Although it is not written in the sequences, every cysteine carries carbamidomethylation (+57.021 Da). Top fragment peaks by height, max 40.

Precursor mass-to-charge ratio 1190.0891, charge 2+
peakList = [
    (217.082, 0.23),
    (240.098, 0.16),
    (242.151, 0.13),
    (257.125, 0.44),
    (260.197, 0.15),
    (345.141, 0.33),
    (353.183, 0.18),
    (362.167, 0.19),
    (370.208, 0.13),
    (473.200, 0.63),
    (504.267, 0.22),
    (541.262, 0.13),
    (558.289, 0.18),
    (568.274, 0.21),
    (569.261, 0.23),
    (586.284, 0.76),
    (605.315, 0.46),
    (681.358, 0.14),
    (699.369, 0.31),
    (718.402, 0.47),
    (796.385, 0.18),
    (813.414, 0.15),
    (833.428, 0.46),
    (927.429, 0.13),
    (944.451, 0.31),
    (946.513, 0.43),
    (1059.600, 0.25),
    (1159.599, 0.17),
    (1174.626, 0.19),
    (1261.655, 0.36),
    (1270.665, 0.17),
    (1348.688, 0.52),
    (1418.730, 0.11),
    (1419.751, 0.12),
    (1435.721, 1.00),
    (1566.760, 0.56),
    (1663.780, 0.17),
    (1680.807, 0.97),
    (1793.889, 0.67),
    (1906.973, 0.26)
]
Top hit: SEQQLLNMSSSDILDLTDELK
Confidence in the match: 99%
PTMs: none; Molecular formula: C99H167N25O40S; Calculated monoisotopic mass: 2378.1523 Da; Share of listed intensity explained: 90%; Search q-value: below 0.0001; From protein: Tyrosine decarboxylase (GPY51_04010, A0A6L9JNR2); Protein positions: 192-212; Protein's organism: Photorhabdus laumondii; Order not fixed by the main ion series: S1-E2, D18-E19, L20-K21
Ions assigned:
- y2+, 260.20
- y4+, 504.27
- y5+, 605.32
- y6+, 718.40
- y7+, 833.43
- y8+, 946.51
- y9+, 1059.60
- y10+, 1174.63
- y11+, 1261.66
- y12+, 1348.69
- y13+, 1435.72
- y14+, 1566.76
- y15+, 1680.81
- y16+, 1793.89
- y17+, 1906.97
- b2+, 217.08
- b3+, 345.14
- b4+, 473.20
- b5+, 586.28
- b6+, 699.37
- b7+, 813.41
- b8+, 944.45
- y15-NH3+, 1663.78
- b5-H2O+, 568.27
- b5-NH3+, 569.26
- b6-H2O+, 681.36
- b7-NH3+, 796.39
- b8-NH3+, 927.43
- a5+, 558.29
- int. QL, 242.15
- int. QQ, 257.13
- int. QQL, 370.21

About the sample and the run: The sample was taken from Photorhabdus laumondii. The protease used was trypsin. Tandem mass spectra were obtained on Q Exactive.